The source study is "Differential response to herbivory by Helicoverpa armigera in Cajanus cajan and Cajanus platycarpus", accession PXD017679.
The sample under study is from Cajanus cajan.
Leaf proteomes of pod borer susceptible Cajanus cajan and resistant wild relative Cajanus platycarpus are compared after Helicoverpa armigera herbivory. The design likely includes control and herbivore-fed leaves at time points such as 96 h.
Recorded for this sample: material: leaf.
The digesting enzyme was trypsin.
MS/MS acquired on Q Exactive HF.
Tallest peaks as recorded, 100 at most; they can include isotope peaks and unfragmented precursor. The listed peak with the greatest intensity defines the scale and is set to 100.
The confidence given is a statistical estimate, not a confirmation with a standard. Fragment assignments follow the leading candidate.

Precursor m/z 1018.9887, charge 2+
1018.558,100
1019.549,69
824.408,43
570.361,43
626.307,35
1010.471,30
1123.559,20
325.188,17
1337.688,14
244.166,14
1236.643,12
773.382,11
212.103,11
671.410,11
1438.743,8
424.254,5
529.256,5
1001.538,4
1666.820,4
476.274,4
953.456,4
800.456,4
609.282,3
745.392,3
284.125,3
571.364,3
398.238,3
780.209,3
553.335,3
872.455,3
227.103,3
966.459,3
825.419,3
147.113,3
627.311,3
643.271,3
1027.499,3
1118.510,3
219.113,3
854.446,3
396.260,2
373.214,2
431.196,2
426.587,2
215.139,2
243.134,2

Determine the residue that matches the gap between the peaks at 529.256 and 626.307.
For a gap of 97.051, the match is proline (P), with residue mass 97.053.

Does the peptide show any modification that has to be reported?
Yes. Modification(s): carbamidomethylation on C19.

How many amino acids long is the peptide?
Number of residues: 20.

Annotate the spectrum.
529.256: y4+
626.307: y5+
824.408: y7+
953.456: y8+
1010.471: y9+
1123.559: y10+
1236.643: y11+
1337.688: y12+
1438.743: y13+
1666.820: y16+
1027.499: b11+
609.282: y5-NH3+
966.459: y19-H2O++
215.139: int. TL
227.103: int. PE
284.125: int. GPE
627.311: y5+ iso1
825.419: y7+ iso1

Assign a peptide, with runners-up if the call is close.
SGPEGGNTTLLGEPTPPPC[Carbamidomethyl]R
Match confidence: 0.99
Alternative assignments: n/a